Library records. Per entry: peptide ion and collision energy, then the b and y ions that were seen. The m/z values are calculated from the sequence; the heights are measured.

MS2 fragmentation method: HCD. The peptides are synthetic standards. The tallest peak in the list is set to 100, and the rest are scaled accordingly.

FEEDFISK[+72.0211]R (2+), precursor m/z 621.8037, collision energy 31
175.119 34 y1
277.118 66 b2
361.713 1 y5²⁺
375.235 8 y2
406.161 8 b3
419.227 1 y6²⁺
462.267 74 y3
521.188 6 b4
575.351 49 y4
668.256 1 b5
722.420 50 y5
781.340 1 b6
837.446 48 y6
966.489 100 y7
1095.532 18 y8

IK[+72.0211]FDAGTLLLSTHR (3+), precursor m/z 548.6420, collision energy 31
175.119 43 y1
207.116 6 y3²⁺
250.632 3 y4²⁺
307.174 18 y5²⁺
312.178 5 y2
314.207 23 b2
324.174 3 b5²⁺
352.684 2 b6²⁺
363.716 4 y6²⁺
413.226 15 y3
420.259 2 y7²⁺
461.276 4 b3
500.258 92 y4
534.812 7 y10²⁺
576.303 11 b4
592.325 2 y11²⁺
613.342 100 y5
616.350 2 b11²⁺
647.340 5 b5
665.859 8 y12²⁺
704.361 8 b6
726.426 50 y6
765.917 5 y13²⁺
805.409 9 b7
839.510 12 y7
918.493 3 b8
940.557 2 y8
997.579 7 y9
1068.616 7 y10
1330.711 1 y12

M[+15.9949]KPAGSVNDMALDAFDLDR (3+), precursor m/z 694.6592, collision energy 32
175.119 45 y1
276.138 26 b2
290.146 5 y2
344.178 2 b7²⁺
368.685 1 y6²⁺
403.230 39 y3
444.228 10 b4
458.713 58 b9²⁺
482.740 3 y8²⁺
518.257 30 y4
518.259 30 y9²⁺
524.234 13 b10²⁺
588.281 10 b6
641.293 29 y11²⁺
665.325 57 y5
673.808 7 b13²⁺
687.349 13 b7
709.326 1 b14²⁺
736.362 64 y6
801.392 4 b8
851.389 100 y7
916.419 51 b9
954.429 1 b18²⁺
964.473 62 y8
1035.510 38 y9
1047.460 3 b10
1118.497 6 b11
1166.551 8 y10
1281.578 10 y11
1395.621 2 y12

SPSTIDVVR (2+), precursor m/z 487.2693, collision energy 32
175.119 10 y1
185.092 35 b2
272.124 4 b3
274.187 3 y2
301.187 2 y5²⁺
373.172 1 b4
373.256 7 y3
443.753 5 y8²⁺
488.283 100 y4
601.283 1 b6
601.367 12 y5
700.351 1 b7
702.414 10 y6
789.446 16 y7
799.420 1 b8

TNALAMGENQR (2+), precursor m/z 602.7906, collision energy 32
175.119 100 y1
216.098 47 b2
287.135 53 b3
303.178 38 y2
400.219 14 b4
417.220 8 y3
471.256 15 b5
734.325 17 y6
788.361 5 b8
805.362 45 y7
918.446 24 y8
989.483 22 y9

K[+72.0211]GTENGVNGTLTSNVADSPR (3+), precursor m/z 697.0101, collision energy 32
175.119 21 y1
258.145 23 b2
272.172 19 y2
301.643 3 b5²⁺
359.204 72 y3
379.688 3 b7²⁺
379.693 3 y7²⁺
436.709 4 b8²⁺
465.220 27 b9²⁺
473.733 2 y9²⁺
474.231 31 y4
488.235 17 b4
515.744 9 b10²⁺
545.268 100 y5
572.286 5 b11²⁺
602.278 12 b5
609.310 3 y12²⁺
622.810 5 b12²⁺
644.336 45 y6
659.299 21 b6
666.326 1 b13²⁺
666.331 1 y13²⁺
758.368 66 b7
758.379 66 y7
772.881 1 b15²⁺
845.411 51 y8
872.411 8 b8
916.443 2 y18²⁺
929.432 18 b9
946.459 86 y9
1030.480 12 b10
1059.543 22 y10
1143.564 5 b11
1160.591 3 y11
1217.612 6 y12
1331.644 8 b13
1331.655 8 y13
1445.687 1 b14

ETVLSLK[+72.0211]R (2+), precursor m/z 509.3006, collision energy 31
175.119 100 y1
231.098 19 b2
330.166 13 b3
344.721 1 y5²⁺
375.235 14 y2
443.250 3 b4
444.779 1 y7²⁺
488.319 22 y3
530.282 3 b5
575.351 67 y4
643.366 2 b6
688.435 56 y5
787.504 28 y6
843.482 3 b7
888.551 1 y7

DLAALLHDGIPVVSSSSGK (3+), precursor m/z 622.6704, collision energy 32
147.113 14 y1
204.134 15 y2
229.118 40 b2
291.166 15 y3
300.155 22 b3
326.169 2 y7²⁺
371.193 6 b4
378.198 9 y4
424.230 53 y9²⁺
453.738 6 b9²⁺
465.230 11 y5
484.277 10 b5
509.282 4 y11²⁺
510.280 3 b10²⁺
552.262 42 y6
597.361 2 b6
635.325 9 y13²⁺
651.331 100 y7
691.867 3 y14²⁺
701.390 1 b14²⁺
748.409 3 y15²⁺
750.399 12 y8
783.928 17 y16²⁺
819.446 8 y17²⁺
847.452 64 y9
849.446 5 b8
906.468 68 b9
1017.557 3 y11
1019.552 43 b10

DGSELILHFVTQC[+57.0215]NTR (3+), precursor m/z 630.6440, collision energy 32
173.056 49 b2
175.119 100 y1
260.088 13 b3
339.653 5 y5²⁺
390.177 14 y6²⁺
390.210 12 y3
433.224 5 b8²⁺
502.214 17 b5
506.759 2 b9²⁺
550.240 26 y4
581.775 32 y9²⁺
638.317 21 y10²⁺
678.299 22 y5
694.859 11 y11²⁺
750.861 1 b13²⁺
751.401 17 y12²⁺
779.346 47 y6
815.922 8 y13²⁺
859.438 17 y14²⁺
865.441 4 b8
878.415 35 y7
887.949 3 y15²⁺
1012.510 3 b9
1025.483 42 y8
1111.578 5 b10
1162.542 9 y9
1275.626 1 y10

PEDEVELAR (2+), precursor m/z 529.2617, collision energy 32
175.119 100 y1
227.103 7 b2
244.645 1 y4²⁺
246.156 23 y2
294.179 9 y5²⁺
342.130 9 b3
359.240 47 y3
471.172 4 b4
488.283 55 y4
570.241 1 b5
587.351 22 y5
699.283 3 b6
812.367 2 b7
831.421 17 y7
883.404 1 b8
960.463 5 y8